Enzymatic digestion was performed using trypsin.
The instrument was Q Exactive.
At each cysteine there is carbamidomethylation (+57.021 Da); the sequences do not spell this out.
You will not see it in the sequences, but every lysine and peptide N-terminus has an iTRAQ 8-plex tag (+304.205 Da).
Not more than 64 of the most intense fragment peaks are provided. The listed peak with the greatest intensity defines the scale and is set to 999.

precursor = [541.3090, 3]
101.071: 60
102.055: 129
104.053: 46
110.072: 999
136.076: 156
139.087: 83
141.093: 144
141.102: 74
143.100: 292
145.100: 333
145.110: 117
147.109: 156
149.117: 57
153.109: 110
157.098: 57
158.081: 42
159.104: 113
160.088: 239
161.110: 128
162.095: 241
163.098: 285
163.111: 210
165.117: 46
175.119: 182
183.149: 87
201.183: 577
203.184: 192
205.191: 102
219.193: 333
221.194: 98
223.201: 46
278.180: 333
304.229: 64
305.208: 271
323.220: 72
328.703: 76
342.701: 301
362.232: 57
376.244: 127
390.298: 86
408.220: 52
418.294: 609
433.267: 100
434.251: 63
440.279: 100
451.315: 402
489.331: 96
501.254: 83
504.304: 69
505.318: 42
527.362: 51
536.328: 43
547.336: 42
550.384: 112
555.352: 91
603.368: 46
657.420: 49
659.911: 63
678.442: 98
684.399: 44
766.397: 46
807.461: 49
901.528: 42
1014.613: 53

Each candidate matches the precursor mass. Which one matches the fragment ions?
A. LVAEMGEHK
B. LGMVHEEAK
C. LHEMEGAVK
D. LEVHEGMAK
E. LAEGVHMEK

Selected: C, LHEMEGAVK. b and y ion matches: 2 for A, 2 for B, 10 for C, 3 for D and 3 for E.

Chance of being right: 0.99
Fragment ions:
* 102.06 = immonium E
* 104.05 = immonium M
* 110.07 = immonium H
* 278.18 = b2 2+
* 305.21 = whole tag
* 342.70 = b3 2+
* 390.30 = a1
* 408.22 = b4 2+
* 418.29 = b1
* 451.32 = y1
* 501.25 = b6 2+
* 527.36 = a2
* 550.38 = y2
* 555.35 = b2
* 678.44 = y4
* 684.40 = b3